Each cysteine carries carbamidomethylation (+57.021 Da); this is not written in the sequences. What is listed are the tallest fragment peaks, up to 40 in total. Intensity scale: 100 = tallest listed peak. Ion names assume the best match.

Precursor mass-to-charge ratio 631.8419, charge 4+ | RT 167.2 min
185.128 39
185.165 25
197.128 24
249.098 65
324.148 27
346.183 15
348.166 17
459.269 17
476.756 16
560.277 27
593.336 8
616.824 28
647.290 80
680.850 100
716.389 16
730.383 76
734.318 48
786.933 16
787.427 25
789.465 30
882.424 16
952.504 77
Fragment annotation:
952.504 y8
476.756 y8^2
560.277 b10^2
616.824 b11^2
680.850 b12^2
730.383 b13^2
786.933 b14^2
Putative peptide: ERRGDYLGATIQVIPHITDEIK (0.60)
Observed mass: 2523.338 Da

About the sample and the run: Material from Pseudomonas putida KT2440 was analysed. The digesting enzyme was trypsin. Acquisition instrument: LTQ Orbitrap XL.